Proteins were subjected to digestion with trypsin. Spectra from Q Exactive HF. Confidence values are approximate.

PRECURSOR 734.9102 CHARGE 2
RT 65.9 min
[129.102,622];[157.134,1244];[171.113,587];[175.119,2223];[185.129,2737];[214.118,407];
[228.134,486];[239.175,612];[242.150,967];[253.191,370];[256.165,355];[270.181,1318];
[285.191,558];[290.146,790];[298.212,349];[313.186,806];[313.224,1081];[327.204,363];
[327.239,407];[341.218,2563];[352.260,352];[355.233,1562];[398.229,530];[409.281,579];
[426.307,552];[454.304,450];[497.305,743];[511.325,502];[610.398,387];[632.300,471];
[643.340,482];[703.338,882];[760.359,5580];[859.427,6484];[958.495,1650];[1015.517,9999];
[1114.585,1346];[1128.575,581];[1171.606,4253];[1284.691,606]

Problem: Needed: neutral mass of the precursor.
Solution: It is 1467.806 Da, since (m/z − 1.00728) × 2 gives that value.

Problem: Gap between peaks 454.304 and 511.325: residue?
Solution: They sit 57.021 apart, and that matches glycine (G) (residue mass 57.021).

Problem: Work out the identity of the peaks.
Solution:
y1 +R: 175.12
y2 +D: 290.15
y5 +NVE: 632.30
y6 +A: 703.34
y7 +G: 760.36
y8 +V: 859.43
y9 +V: 958.50
y10 +G: 1015.52
y11 +V: 1114.59
y12 +G: 1171.61
y13 +I: 1284.69
b2 +LA: 185.13
b3 +I: 298.21
b4 +G: 355.23
b5 +V: 454.30
b6 +G: 511.33
b7 +V: 610.40
a2: 157.13
a4: 327.24
a5: 426.31
int(IG): 171.11
int(NV): 214.12
int(VGA): 228.13
int(AIG): 242.15
int(VGV): 256.17
int(IGV): 270.18
int(GVGV): 313.19
int(IGVG): 327.20
int(AIGV): 341.22

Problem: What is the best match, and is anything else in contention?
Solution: LAIGVGVVGANVEDR
Conf.: high

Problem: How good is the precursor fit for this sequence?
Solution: Error in ppm: +0.9 (calculated m/z 734.9095).